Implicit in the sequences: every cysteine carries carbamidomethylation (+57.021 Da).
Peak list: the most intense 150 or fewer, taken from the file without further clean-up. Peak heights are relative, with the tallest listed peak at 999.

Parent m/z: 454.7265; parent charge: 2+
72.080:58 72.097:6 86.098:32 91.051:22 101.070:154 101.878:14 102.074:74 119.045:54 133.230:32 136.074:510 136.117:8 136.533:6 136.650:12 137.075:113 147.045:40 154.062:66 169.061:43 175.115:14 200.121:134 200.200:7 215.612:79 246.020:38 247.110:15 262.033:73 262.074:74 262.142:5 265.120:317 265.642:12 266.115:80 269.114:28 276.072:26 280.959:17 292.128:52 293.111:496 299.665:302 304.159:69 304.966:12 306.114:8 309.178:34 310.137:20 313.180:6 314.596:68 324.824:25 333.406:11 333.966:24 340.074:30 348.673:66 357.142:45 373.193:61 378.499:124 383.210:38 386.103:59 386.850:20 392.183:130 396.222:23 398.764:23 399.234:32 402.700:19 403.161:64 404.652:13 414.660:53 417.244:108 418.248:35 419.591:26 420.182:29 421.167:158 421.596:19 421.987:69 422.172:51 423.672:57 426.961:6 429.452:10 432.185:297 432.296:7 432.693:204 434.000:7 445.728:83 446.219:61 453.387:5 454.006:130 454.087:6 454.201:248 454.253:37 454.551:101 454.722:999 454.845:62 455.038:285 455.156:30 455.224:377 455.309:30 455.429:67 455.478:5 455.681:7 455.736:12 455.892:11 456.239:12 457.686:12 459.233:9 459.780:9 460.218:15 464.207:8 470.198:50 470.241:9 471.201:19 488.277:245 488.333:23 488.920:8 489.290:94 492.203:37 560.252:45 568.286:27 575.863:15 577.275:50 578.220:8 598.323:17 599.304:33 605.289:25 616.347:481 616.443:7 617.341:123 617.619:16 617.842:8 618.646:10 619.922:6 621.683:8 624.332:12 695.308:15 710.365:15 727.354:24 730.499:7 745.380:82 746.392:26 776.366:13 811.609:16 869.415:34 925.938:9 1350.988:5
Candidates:
1) YEQALER: probable, 95%
Mods: none | Calculated monoisotopic mass: 907.4399 Da | Precursor error: -1.6 ppm | Intensity explained: 48% | Observed mass: 907.438 Da | Order not shown by the fragments: none
Peak assignments: 86.098 imm L/I, 101.070 imm Q, 136.074 imm Y, 175.115 y1, 265.120 a2, 293.111 b2, 299.665 y5-H2O++, 304.159 y2, 373.193 y6++, 399.234 y3-H2O, 403.161 b3-H2O, 417.244 y3, 418.248 y3 isotope, 421.167 b3, 422.172 b3 isotope, 445.728 precursor-H2O++, 446.219 precursor-NH3++, 454.722 precursor++, 488.277 y4, 492.203 b4, 598.323 y5-H2O, 599.304 y5-NH3, 605.289 b5, 616.347 y5, 727.354 y6-H2O, 745.380 y6

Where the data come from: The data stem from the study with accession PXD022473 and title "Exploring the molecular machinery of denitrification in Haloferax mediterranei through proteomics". Species sampled: Haloferax mediterranei ATCC 33500. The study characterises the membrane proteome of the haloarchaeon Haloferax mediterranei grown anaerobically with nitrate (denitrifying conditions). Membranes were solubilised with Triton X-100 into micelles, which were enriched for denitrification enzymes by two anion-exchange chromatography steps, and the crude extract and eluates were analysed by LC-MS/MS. Sample conditions: strain: R-4 (ATCC 33500); material: membrane fraction (detergent micelles); genotype: wild type; treatment: anaerobic with 50 mM nitrate (denitrifying); time: 6 days anaerobic incubation; medium: 20% salt water with 0.5% yeast extract; extract: Triton X-100 solubilised membrane proteins; method: reversed-phase peptide LC, positive ESI QTOF, Auto MS/MS. Enzyme: trypsin. Fragmentation type: CID.